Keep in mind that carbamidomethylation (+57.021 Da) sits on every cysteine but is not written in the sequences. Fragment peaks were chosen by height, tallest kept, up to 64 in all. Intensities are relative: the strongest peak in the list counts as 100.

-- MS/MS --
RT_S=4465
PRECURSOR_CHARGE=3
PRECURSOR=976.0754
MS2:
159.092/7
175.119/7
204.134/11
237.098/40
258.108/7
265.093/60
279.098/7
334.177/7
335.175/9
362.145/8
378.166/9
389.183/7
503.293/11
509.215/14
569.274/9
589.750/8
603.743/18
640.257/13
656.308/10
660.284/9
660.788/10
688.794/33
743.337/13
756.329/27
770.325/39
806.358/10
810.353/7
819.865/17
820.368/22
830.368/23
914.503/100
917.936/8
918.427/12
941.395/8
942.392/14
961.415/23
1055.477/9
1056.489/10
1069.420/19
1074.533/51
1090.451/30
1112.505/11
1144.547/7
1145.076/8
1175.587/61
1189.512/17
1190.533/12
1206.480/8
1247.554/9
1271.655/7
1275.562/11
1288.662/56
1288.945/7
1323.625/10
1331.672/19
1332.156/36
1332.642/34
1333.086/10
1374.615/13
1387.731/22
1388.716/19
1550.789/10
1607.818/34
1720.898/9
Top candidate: FASMSAQSMSSMQESFVEMSSSSFMGK - good
PTMs: none
Matched intensity: 15%
Bond coverage: 11 of 26
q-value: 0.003
Neutral mass: 2925.204 Da
Order taken from the database: F1-S8, S10-F16, S23-F24, G26-K27
Ion assignments:
1090.451 y10
830.368 y8
961.415 y9
1189.512 y11
743.337 y7
204.134 y2
660.788 y12-NH3²⁺ isotope
656.308 y6
660.284 y12-NH3²⁺
335.175 y3
569.274 y5
941.395 b9
810.353 b8

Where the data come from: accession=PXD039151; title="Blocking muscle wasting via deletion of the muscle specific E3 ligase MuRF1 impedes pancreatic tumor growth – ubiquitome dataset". This sample is of Mus musculus origin. The study asks whether the muscle-specific E3 ubiquitin ligase MuRF1 is required for muscle wasting caused by pancreatic cancer. Wild-type and MuRF1 knockout mice received orthotopic KPC pancreatic tumor cells or saline (sham), and tibialis anterior muscles were collected over tumor progression. This dataset covers the ubiquitinome, measured on pooled muscle samples per group. Proteolysis was carried out with trypsin. Which instrument and fragmentation? Orbitrap Fusion Lumos and HCD.